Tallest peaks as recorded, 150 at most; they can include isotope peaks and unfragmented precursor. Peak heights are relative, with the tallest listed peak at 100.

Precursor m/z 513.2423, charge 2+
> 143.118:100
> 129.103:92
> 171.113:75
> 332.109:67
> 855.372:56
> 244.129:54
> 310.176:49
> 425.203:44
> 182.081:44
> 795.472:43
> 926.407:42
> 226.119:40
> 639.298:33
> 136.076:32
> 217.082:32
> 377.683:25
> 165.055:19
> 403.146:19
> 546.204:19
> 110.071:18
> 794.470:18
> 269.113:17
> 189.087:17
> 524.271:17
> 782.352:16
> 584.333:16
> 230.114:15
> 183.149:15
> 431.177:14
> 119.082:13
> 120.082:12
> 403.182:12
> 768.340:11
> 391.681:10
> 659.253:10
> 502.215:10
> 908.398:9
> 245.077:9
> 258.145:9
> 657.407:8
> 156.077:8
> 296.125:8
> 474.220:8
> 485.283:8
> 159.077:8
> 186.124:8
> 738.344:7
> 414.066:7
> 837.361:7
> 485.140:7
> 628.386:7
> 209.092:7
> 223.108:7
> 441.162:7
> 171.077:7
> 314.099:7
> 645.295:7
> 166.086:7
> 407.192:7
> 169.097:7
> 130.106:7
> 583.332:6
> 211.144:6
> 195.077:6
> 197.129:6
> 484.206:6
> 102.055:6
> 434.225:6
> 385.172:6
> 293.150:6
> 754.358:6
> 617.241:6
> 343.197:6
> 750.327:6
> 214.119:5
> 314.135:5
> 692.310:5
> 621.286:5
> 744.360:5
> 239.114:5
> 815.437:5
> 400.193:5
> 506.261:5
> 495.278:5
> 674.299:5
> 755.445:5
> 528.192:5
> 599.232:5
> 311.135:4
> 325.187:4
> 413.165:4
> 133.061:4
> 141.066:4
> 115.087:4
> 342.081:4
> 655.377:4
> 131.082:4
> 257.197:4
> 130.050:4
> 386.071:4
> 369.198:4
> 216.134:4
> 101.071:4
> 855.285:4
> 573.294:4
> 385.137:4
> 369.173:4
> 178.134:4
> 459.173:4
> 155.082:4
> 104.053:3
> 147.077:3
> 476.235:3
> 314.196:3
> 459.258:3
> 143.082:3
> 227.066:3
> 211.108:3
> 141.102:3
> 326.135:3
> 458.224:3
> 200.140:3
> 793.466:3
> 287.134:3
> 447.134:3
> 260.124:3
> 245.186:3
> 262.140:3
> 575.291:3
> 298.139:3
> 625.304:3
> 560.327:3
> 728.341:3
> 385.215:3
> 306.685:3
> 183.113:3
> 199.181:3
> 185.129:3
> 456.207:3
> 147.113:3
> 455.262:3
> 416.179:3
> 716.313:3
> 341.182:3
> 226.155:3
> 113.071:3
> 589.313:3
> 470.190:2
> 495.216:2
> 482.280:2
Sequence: VASEDVDKY
Confidence: very high, 99%
Competing matches: none
Elemental formula: C44H68N10O18; Calculated monoisotopic mass: 1024.4713 Da; Mass error: -1.2 ppm; Explained intensity: 43%; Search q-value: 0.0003; Taxon: Caenorhabditis elegans; Observed mass: 1024.470 Da
Ion assignments: 102.055 (Imm-E) | 136.076 (Imm-Y) | 143.118 (a2) | 171.113 (b2) | 182.081 (y1) | 258.145 (b3) | 293.150 (y2-NH3) | 310.176 (y2) | 314.099 (internal-SED-H2O) | 332.109 (internal-SED) | 343.197 (internal-VDK) | 369.173 (b4-H2O) | 403.146 (internal-ASED) | 407.192 (y3-H2O) | 425.203 (y3) | 431.177 (internal-SEDV) | 458.224 (internal-DVDK) | 459.173 (internal-EDVD) | 474.220 (a5) | 484.206 (b5-H2O) | 502.215 (b5) | 506.261 (y4-H2O) | 524.271 (y4) | 621.286 (y5-H2O) | 639.298 (y5) | 716.313 (b7) | 750.327 (y6-H2O) | 768.340 (y6) | 837.361 (y7-H2O) | 855.372 (y7) | 908.398 (y8-H2O) | 926.407 (y8)

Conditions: The sample was sourced from Caenorhabditis elegans. The study asks whether the disordered C-terminal domain of the synaptonemal complex protein SYP-4 carries phosphorylation sites that regulate meiotic crossovers in C. elegans. HA-tagged SYP-4 was immunoprecipitated from meiotic nuclei of synchronised young adults (three biological replicates; two trypsin-digested, one chymotrypsin-digested) and analysed for phosphosites. There are no treatment or genotype comparisons. Recorded for this sample: strain: syp-4::ha(ie29); gfp::cosa-1(meIs8); genotype: HA-tagged SYP-4, GFP-tagged COSA-1; material: meiotic nuclei from germline; time: young adult (48 hours after L1); medium: peptone-enriched nematode growth medium with E. coli OP50; treatment: bait: anti-HA antibody (SYP-4::HA); extract: anti-HA immunoprecipitation, in-gel digestion. Peptides were generated by digestion with chymotrypsin.